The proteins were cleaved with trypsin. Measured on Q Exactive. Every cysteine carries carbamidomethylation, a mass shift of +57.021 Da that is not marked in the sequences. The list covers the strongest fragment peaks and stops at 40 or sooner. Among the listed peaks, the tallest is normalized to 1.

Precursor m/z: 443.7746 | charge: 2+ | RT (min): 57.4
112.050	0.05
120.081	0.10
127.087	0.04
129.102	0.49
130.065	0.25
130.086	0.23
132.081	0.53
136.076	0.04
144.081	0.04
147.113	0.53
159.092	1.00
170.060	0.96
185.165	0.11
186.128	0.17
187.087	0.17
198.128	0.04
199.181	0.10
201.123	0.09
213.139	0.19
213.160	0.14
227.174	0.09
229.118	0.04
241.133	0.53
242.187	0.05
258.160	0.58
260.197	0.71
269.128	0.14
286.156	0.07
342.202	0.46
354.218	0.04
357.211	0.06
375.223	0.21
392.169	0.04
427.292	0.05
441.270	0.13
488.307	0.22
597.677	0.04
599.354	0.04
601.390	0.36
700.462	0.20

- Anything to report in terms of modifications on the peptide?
  No, none to report.

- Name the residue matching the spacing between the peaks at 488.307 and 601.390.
  The gap comes to 113.083. The residue that fits is leucine or isoleucine (L/I), residue mass 113.084.

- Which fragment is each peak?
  {"147.113": "y1 +K", "260.197": "y2 +L", "375.223": "y3 +D", "488.307": "y4 +L", "601.390": "y5 +L", "700.462": "y6 +V", "286.156": "b2 +WV", "129.102": "y1-H2O", "130.086": "y1-NH3", "242.187": "y2-H2O", "357.211": "y3-H2O", "258.160": "a2", "185.165": "internal-VL-CO", "199.181": "internal-LL-CO", "201.123": "internal-LD-CO", "213.160": "internal-VL", "227.174": "internal-LL", "229.118": "internal-LD", "342.202": "internal-LLD", "441.270": "internal-VLLD", "159.092": "Imm-W"}

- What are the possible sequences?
  WVLLDLK (confident)